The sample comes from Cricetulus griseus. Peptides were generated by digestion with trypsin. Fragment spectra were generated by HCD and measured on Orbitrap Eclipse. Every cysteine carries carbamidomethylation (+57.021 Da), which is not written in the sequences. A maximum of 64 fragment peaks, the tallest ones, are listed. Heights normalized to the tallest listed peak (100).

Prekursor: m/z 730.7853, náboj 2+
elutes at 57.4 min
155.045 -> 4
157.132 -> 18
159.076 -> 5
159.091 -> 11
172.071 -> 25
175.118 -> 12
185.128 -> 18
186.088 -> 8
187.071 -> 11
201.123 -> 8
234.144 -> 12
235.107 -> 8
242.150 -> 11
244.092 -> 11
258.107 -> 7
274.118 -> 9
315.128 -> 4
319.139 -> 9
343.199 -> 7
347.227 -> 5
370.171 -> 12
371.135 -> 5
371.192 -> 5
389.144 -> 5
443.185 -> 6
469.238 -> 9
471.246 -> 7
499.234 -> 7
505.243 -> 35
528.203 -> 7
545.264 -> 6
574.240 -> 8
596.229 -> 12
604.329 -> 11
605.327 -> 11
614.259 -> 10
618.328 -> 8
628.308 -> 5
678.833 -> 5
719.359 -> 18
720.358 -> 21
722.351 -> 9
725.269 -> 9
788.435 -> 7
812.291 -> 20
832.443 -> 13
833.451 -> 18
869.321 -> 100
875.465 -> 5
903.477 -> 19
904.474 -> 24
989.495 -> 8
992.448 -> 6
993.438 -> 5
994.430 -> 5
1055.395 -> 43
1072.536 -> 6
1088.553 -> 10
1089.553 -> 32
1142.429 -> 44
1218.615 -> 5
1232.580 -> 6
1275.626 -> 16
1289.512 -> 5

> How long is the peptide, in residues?
12 residues.

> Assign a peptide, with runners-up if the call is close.
GNFSWGSECCTR (prob. 99%)

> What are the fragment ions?
  155.045 b2-NH3
  159.091 imm. W
  172.071 b2
  175.118 y1
  319.139 b3
  389.144 b4-NH3
  528.203 y8^2+
  574.240 b5-H2O
  596.229 y4
  725.269 y5
  869.321 y7
  1055.395 y8
  1142.429 y9

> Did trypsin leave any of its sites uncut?
None.